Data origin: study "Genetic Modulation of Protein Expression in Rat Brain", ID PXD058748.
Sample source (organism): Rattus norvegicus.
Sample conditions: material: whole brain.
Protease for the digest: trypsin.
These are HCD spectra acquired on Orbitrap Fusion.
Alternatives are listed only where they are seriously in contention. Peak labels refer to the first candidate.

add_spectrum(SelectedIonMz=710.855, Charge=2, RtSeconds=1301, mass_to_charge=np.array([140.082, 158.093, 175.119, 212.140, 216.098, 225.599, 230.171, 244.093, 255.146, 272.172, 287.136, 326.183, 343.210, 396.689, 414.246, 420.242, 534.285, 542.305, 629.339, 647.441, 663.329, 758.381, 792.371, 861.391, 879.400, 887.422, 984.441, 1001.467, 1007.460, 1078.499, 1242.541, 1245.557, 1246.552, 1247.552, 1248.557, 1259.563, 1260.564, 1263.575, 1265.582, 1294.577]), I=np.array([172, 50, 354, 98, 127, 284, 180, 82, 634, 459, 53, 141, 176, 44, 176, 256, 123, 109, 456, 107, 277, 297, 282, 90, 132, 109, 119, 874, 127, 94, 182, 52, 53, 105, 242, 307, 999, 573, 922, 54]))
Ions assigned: 175.119 [y1 +R] | 272.172 [y2 +P] | 343.210 [y3 +A] | 414.246 [y4 +A] | 542.305 [y5 +Q] | 629.339 [y6 +S] | 758.381 [y7 +E] | 887.422 [y8 +E] | 1001.467 [y9 +N] | 420.242 [b1 +[TMTpro]-D] | 534.285 [b2 +N] | 663.329 [b3 +E] | 792.371 [b4 +E] | 879.400 [b5 +S] | 1007.460 [b6 +Q] | 1078.499 [b7 +A] | 158.093 [y1-NH3] | 255.146 [y2-NH3] | 326.183 [y3-NH3] | 984.441 [y9-NH3] | 861.391 [b5-H2O] | 216.098 [internal SQ] | 244.093 [internal NE] | 287.136 [internal SQA]
Likeliest peptide: [TMTpro]-DNEESQAAPR
Estimated probability: 0.99
Intensity explained: 56% | Source protein: Tudor domain-containing protein 3 (Tdrd3, A0A8I6A6B7)